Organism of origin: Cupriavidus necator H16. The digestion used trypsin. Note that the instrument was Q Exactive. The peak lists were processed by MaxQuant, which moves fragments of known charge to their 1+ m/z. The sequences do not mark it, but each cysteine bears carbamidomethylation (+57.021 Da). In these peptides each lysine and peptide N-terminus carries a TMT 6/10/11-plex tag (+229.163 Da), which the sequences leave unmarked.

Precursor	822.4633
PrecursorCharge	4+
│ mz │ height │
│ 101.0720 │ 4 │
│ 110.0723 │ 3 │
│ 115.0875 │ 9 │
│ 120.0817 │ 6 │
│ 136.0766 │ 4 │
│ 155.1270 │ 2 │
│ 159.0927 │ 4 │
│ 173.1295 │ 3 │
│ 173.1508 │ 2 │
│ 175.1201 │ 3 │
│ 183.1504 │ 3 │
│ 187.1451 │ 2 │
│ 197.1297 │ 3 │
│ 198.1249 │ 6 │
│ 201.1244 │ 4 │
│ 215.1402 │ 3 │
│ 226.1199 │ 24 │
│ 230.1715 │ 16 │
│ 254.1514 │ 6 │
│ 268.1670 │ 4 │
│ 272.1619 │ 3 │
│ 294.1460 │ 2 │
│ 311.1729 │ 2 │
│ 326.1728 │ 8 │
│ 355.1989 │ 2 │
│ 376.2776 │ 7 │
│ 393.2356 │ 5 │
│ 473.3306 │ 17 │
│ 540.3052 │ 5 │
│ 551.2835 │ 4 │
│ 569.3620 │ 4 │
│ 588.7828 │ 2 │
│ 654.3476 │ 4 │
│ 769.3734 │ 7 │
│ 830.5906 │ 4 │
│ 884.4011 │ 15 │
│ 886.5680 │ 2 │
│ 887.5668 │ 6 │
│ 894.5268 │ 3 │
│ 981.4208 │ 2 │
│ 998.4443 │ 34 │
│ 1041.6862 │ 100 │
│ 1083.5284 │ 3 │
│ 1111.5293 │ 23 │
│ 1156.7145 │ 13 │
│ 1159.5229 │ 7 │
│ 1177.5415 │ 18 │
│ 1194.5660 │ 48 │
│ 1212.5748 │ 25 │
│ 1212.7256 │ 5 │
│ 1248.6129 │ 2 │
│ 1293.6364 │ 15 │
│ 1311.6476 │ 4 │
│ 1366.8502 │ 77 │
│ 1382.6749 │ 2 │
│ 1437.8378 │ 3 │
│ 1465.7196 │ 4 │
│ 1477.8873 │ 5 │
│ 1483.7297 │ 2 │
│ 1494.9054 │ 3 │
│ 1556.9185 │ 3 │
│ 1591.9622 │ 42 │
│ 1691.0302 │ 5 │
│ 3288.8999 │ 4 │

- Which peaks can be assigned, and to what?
  1041.6862 (y5), 1366.8502 (y8), 1194.5660 (b8-H2O), 1591.9622 (y10), 998.4443 (b6), 1212.5748 (b8), 226.1199 (internal-PQ), 1111.5293 (b7), 473.3306 (y2), 230.1715 (intact tag), 884.4011 (b5), 1293.6364 (b9-H2O), 1156.7145 (y6), 326.1728 (internal-PID), 376.2776 (y1), 769.3734 (b4), 198.1249 (internal-PQ-CO), 120.0817 (immonium F), 254.1514 (internal-TVA-H2O), 1691.0302 (y11), 393.2356 (b1), 1477.8873 (y9-NH3), 540.3052 (b2), 654.3476 (b3), 136.0766 (immonium Y), 1465.7196 (b11-H2O), 201.1244 (internal-TV), 551.2835 (internal-PQPID), 101.0720 (immonium Q), 569.3620 (internal-PNK), 830.5906 (y3), 1311.6476 (b9), 173.1295 (internal-TV-CO), 215.1402 (internal-LT), 197.1297 (internal-VP), 1083.5284 (a7), 1494.9054 (y9), 894.5268 (internal-PIDPNK), 272.1619 (internal-TVA), 981.4208 (b6-NH3), 1382.6749 (b10), 1483.7297 (b11), 187.1451 (internal-LT-CO)

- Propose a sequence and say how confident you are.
  YFNDDNLTVATLVPQPIDPNKPK (99%)

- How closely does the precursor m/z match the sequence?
  The calculated m/z is 822.4627, so the error is +0.7 ppm.

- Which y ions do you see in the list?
  y1, y2, y3, y5, y6, y8, y9, y10 and y11.